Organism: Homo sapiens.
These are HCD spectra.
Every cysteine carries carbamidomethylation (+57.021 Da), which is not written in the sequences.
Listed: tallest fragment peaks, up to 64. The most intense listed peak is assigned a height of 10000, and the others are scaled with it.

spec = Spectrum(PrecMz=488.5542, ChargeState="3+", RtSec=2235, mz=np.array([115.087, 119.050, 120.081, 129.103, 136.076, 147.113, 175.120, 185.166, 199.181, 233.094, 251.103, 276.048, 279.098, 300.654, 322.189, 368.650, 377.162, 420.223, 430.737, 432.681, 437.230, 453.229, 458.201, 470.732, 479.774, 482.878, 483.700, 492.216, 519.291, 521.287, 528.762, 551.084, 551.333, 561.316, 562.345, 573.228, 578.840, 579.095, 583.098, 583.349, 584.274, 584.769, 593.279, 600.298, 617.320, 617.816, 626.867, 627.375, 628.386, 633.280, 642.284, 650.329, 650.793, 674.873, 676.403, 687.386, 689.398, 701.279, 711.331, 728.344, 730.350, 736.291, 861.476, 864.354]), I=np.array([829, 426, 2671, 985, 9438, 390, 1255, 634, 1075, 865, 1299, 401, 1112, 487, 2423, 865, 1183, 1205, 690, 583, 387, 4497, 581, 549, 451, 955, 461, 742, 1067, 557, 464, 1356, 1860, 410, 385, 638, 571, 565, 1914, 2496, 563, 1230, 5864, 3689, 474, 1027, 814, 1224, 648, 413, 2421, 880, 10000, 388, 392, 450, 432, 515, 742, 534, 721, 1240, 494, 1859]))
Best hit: YDERGDQFMFR (near certain)
Mods: none | Formula: C64H90N18O20S | Calculated mass: 1462.6299 Da | Mass error: +7.4 ppm | Share of listed intensity explained: 63% | Cleavages seen: 8 of 10 | Source protein: Calcium/calmodulin-dependent protein kinase type IV (CAMK4, Q16566) | Protein positions: 242-252 | Organism: Homo sapiens
Peak labels:
- y1, 175.12
- y2, 322.19
- y3, 453.23
- y4, 600.30
- y4(2+), 300.65
- y8(2+), 528.76
- y9(2+), 593.28
- y10(2+), 650.79
- b2, 279.10
- b6, 736.29
- b6(2+), 368.65
- b7, 864.35
- b7(2+), 432.68
- y5-NH3, 711.33
- y9-H2O(2+), 584.27
- y9-NH3(2+), 584.77
- y10-NH3(2+), 642.28
- a2, 251.10
- precursor-NH3(3+), 482.88
- int(DERG), 458.20
- immonium F, 120.08
- immonium Y, 136.08